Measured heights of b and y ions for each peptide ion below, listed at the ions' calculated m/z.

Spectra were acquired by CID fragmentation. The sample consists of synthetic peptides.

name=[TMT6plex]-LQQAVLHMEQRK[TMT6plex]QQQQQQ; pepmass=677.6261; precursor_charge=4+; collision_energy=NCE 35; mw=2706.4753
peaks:
[275.135,1.0] <y2>
[343.254,6.0] <b1>
[471.313,6.0] <b2>
[476.934,2.0] <y9^3>
[510.314,17.0] <b7^2>
[519.948,1.0] <y10^3>
[521.959,2.0] <b11^3>
[531.252,2.0] <y4>
[572.817,1.0] <y7^2>
[575.834,10.0] <b8^2>
[599.371,21.0] <b3>
[609.314,52.0] <y12^3>
[640.355,16.0] <b9^2>
[641.045,100.0] <b12^3>
[647.009,21.0] <y13^3>
[650.868,6.0] <y8^2>
[659.311,5.0] <y5>
[670.409,27.0] <b4>
[683.731,3.0] <b13^3>
[703.711,2.0] <y15^3>
[704.384,3.0] <b10^2>
[714.897,21.0] <y9^2>
[726.417,19.0] <b14^3>
[769.477,64.0] <b5>
[779.418,31.0] <y10^2>
[782.435,2.0] <b11^2>
[787.369,3.0] <y6>
[811.790,48.0] <b16^3>
[844.939,91.0] <y11^2>
[854.476,70.0] <b17^3>
[882.561,35.0] <b6>
[913.468,89.0] <y12^2>
[961.064,6.0] <b12^2>
[970.010,56.0] <y13^2>
[1019.620,13.0] <b7>
[1055.063,4.0] <y15^2>
[1144.627,2.0] <y7>

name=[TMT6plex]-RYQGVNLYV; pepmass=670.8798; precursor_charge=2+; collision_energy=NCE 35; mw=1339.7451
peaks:
[281.150,4.0] <y2>
[367.711,2.0] <b4^2>
[386.271,2.0] <b1>
[417.245,3.0] <b5^2>
[474.267,41.0] <b6^2>
[508.277,2.0] <y4>
[530.809,67.0] <b7^2>
[549.335,2.0] <b2>
[607.345,4.0] <y5>
[612.340,100.0] <b8^2>
[677.393,2.0] <b3>
[734.415,2.0] <b4>
[833.483,5.0] <b5>
[947.526,9.0] <b6>
[1060.610,13.0] <b7>
[1223.673,1.0] <b8>

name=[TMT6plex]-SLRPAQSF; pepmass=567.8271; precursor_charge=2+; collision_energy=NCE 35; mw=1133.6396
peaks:
[166.086,8.0] <y1>
[253.118,23.0] <y2>
[317.202,21.0] <b1>
[342.224,3.0] <b4^2>
[353.188,1.0] <y6^2>
[377.742,12.0] <b5^2>
[381.177,7.0] <y3>
[409.730,22.0] <y7^2>
[430.286,25.0] <b2>
[441.772,60.0] <b6^2>
[452.214,8.0] <y4>
[485.288,100.0] <b7^2>
[549.267,51.0] <y5>
[586.387,39.0] <b3>
[705.368,12.0] <y6>
[754.477,8.0] <b5>
[818.452,20.0] <y7>
[882.536,14.0] <b6>
[969.568,3.0] <b7>

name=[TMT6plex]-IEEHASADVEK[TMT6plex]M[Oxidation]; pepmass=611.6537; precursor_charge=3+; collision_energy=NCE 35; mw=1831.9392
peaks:
[343.254,1.3] <b1>
[369.703,38.0] <b4^2>
[376.215,1.3] <y4^2>
[405.221,30.4] <b5^2>
[433.728,2.5] <y5^2>
[448.737,31.6] <b6^2>
[469.247,2.5] <y6^2>
[472.297,11.4] <b2>
[484.256,16.5] <b7^2>
[512.763,2.5] <y7^2>
[523.311,26.6] <y2>
[541.769,82.3] <b8^2>
[548.281,12.7] <y8^2>
[591.304,100.0] <b9^2>
[601.339,11.4] <b3>
[652.354,39.2] <y3>
[655.825,45.6] <b10^2>
[681.332,5.1] <y10^2>
[738.398,12.7] <b4>
[751.422,20.3] <y4>
[809.435,3.8] <b5>
[834.454,6.3] <b11^2>
[866.449,17.7] <y5>
[896.468,2.5] <b6>
[937.486,8.9] <y6>
[1024.518,11.4] <y7>
[1082.532,1.3] <b8>
[1095.555,2.5] <y8>

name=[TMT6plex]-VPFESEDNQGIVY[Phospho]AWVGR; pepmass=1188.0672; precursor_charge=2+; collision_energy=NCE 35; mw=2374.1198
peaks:
[426.291,1.0] <b2>
[517.288,4.0] <y4>
[573.360,5.0] <b3>
[588.325,7.0] <y5>
[671.819,7.0] <y11^2>
[702.402,11.0] <b4>
[729.332,3.0] <y12^2>
[789.434,4.0] <b5>
[793.854,6.0] <y13^2>
[831.355,12.0] <y6>
[837.370,2.0] <y14^2>
[901.891,8.0] <y15^2>
[918.477,11.0] <b6>
[930.423,17.0] <y7>
[975.425,7.0] <y16^2>
[1023.951,10.0] <y17^2>
[1033.504,35.0] <b7>
[1043.507,8.0] <y8>
[1100.529,22.0] <y9>
[1147.547,100.0] <b8>
[1228.587,3.0] <y10>
[1275.605,10.0] <b9>
[1332.627,8.0] <b10>
[1342.630,34.0] <y11>
[1445.711,10.0] <b11>
[1457.657,9.0] <y12>
[1544.779,8.0] <b12>
[1586.700,3.0] <y13>
[1673.732,11.0] <y14>
[1787.809,6.0] <b13>
[1802.775,2.0] <y15>
[1858.846,3.0] <b14>
[1949.843,6.0] <y16>

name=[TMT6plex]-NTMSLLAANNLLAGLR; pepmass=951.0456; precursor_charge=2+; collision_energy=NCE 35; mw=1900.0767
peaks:
[344.213,18.0] <b1>
[345.224,6.0] <y3>
[416.262,8.0] <y4>
[445.261,29.0] <b2>
[529.346,8.0] <y5>
[563.341,2.0] <y11^2>
[576.301,29.0] <b3>
[619.883,1.0] <y12^2>
[642.430,8.0] <y6>
[663.333,51.0] <b4>
[756.473,12.0] <y7>
[776.417,75.0] <b5>
[779.443,1.0] <y15^2>
[870.516,30.0] <y8>
[889.501,87.0] <b6>
[941.553,38.0] <y9>
[960.539,33.0] <b7>
[1012.590,100.0] <y10>
[1031.576,23.0] <b8>
[1125.674,75.0] <y11>
[1145.619,10.0] <b9>
[1238.758,32.0] <y12>
[1259.661,10.0] <b10>
[1325.790,60.0] <y13>
[1372.746,14.0] <b11>
[1456.830,26.0] <y14>
[1485.830,10.0] <b12>
[1556.867,7.0] <b13>
[1557.878,27.0] <y15>
[1613.888,3.0] <b14>
[1726.972,8.0] <b15>

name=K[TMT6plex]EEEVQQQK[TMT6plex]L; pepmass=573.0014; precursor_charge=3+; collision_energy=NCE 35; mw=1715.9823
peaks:
[373.200,23.8] <b4^2>
[422.734,28.6] <b5^2>
[437.271,33.3] <y5^2>
[486.764,57.2] <b6^2>
[487.308,47.6] <b2>
[489.360,61.9] <y2>
[550.793,100.0] <b7^2>
[614.822,100.0] <b8^2>
[616.350,23.8] <b3>
[617.418,47.6] <y3>
[745.393,61.9] <b4>
[844.461,33.3] <b5>
[873.536,14.3] <y5>
[972.604,14.3] <y6>

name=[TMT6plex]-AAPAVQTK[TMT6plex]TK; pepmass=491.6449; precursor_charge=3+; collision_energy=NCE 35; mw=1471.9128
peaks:
[147.113,3.0] <y1>
[248.160,16.0] <y2>
[301.207,4.0] <b1>
[303.213,4.0] <y3^2>
[353.737,21.0] <y4^2>
[372.244,20.0] <b2>
[417.766,19.0] <y5^2>
[467.300,15.0] <y6^2>
[469.297,19.0] <b3>
[540.334,100.0] <b4>
[551.345,14.0] <y8^2>
[586.864,6.0] <y9^2>
[605.418,26.0] <y3>
[613.387,82.0] <b8^2>
[639.403,61.0] <b5>
[663.911,40.0] <b9^2>
[706.466,51.0] <y4>
[767.461,11.0] <b6>
[834.525,13.0] <y5>
[868.509,2.0] <b7>
[933.593,1.0] <y6>

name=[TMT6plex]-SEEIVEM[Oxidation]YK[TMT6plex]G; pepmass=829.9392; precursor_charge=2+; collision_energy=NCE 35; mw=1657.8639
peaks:
[317.202,7.0] <b1>
[433.297,11.0] <y2>
[446.245,14.0] <b2>
[486.257,5.0] <y6^2>
[542.799,13.0] <y7^2>
[575.287,32.0] <b3>
[596.361,25.0] <y3>
[607.320,3.0] <y8^2>
[671.842,15.0] <y9^2>
[688.371,31.0] <b4>
[743.396,41.0] <y4>
[787.440,38.0] <b5>
[792.423,100.0] <b9^2>
[872.439,14.0] <y5>
[916.482,31.0] <b6>
[971.507,18.0] <y6>
[1063.518,8.0] <b7>
[1084.591,8.0] <y7>
[1213.634,8.0] <y8>
[1226.581,6.0] <b8>
[1342.676,2.0] <y9>